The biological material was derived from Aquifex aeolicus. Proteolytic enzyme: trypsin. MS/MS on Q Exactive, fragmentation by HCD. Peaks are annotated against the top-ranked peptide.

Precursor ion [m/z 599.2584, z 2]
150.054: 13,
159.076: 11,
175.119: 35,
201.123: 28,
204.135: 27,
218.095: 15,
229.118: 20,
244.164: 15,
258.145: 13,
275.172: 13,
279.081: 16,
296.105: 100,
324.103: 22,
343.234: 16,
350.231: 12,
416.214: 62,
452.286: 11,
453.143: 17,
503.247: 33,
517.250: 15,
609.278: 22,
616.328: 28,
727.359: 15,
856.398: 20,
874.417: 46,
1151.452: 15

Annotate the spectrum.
{"204.135": "y2", "416.214": "y4", "503.247": "y5", "616.328": "y6", "874.417": "y8", "324.103": "b2", "453.143": "b3", "727.359": "y7-H2O", "856.398": "y8-H2O", "296.105": "a2", "201.123": "internal LS"}

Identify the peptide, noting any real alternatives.
  C[+57.0215]YEELSPDGK, 0.99

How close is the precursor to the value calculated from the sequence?
The calculated value is m/z 599.2583, and the resulting error is +0.2 ppm.

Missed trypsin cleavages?
Zero.

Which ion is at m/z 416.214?
Ion y4 is the peak at m/z 416.214: the last 4 residues (PDGK), charge 1+.